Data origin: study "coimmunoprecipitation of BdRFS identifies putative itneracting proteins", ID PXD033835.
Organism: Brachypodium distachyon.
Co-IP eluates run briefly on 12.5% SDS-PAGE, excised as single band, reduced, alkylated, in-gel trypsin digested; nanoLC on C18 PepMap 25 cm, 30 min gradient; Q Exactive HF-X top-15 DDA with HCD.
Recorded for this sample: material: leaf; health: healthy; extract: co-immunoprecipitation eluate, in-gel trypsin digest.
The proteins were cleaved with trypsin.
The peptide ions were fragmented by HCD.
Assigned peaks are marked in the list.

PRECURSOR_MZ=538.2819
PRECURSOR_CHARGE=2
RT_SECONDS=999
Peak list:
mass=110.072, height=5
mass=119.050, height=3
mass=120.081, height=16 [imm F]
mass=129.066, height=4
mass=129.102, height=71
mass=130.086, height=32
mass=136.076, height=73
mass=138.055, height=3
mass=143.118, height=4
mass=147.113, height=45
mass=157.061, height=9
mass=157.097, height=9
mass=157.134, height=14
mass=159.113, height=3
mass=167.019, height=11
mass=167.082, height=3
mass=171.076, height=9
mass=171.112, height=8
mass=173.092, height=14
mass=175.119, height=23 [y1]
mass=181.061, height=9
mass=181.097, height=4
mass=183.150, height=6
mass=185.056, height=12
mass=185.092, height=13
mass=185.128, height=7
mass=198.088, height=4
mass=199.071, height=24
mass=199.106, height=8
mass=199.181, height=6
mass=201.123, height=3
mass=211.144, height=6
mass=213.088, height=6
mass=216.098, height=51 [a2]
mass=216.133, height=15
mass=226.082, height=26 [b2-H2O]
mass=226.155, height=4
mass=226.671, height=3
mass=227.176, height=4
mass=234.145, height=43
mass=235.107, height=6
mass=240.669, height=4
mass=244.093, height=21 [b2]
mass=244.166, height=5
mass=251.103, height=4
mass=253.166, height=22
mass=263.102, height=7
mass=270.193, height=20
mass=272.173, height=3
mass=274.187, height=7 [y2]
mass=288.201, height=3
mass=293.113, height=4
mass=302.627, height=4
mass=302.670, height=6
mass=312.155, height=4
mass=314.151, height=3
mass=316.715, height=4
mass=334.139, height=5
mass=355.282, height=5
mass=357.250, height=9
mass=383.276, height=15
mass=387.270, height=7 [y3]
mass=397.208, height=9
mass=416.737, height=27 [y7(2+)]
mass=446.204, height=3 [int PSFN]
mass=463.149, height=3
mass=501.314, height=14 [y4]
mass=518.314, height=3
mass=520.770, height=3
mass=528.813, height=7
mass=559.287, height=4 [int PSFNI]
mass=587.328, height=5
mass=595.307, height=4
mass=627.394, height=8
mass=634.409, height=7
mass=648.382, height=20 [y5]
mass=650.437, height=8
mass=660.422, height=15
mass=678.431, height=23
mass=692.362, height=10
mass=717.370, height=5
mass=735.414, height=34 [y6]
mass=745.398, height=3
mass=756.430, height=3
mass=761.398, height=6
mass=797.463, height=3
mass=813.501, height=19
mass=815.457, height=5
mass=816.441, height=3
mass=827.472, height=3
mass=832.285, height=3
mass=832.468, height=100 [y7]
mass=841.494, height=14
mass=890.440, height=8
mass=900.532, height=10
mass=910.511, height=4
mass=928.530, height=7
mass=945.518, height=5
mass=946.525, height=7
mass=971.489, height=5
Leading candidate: NEPSFNIVR
Confidence: 0.99
Modified residues: none
Precursor error: +3.2 ppm
Matched intensity: 29%
Cleavages seen: 7 of 8
Protein match: glutamate synthase (ferredoxin) (LOC100827937, I1GRK9)
Protein positions: 100-108
Neutral mass: 1074.549 Da
Order not shown by the fragments: N1-E2